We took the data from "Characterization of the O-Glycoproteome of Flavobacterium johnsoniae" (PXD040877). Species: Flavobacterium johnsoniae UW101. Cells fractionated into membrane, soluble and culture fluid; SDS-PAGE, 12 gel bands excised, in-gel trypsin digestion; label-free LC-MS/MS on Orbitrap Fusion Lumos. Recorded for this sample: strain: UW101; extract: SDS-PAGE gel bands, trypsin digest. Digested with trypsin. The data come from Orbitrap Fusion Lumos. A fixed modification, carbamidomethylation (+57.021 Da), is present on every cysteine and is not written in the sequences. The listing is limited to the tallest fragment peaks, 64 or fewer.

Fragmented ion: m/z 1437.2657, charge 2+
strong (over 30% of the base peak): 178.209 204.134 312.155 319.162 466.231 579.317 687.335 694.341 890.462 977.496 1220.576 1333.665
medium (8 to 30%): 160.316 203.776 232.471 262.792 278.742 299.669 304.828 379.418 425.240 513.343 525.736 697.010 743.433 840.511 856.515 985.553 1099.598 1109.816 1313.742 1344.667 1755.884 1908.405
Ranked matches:
1) KLSALETIENLTNLLNESPVDIFN[+0.9840]GK | almost certain
Modifications: deamidation on N24
Formula: C127H209N31O44
Precursor mass error: +3.4 ppm
Matched intensity: 71%
Source protein: Hypothetical lipoprotein (Fjoh_1698, A5FJ83)
Protein positions: 84-109
Measured neutral mass: 2872.517 Da
Order taken from the database: K1-L5, E6-T7, L11-T12, N13-L14, N16-E17, P19-V20, G25-K26
What each peak is:
y2: 204.134
y3: 319.162
y4: 466.231
y5: 579.317
y6: 694.341
y8: 890.462
y9: 977.496
y11: 1220.576
y12: 1333.665
b5: 513.343
b7: 743.433
b8: 856.515
b9: 985.553
b10: 1099.598
b12: 1313.742
internal-PVD: 312.155
internal-PVDI: 425.240
internal-PVDIFN[+0.9840]: 687.335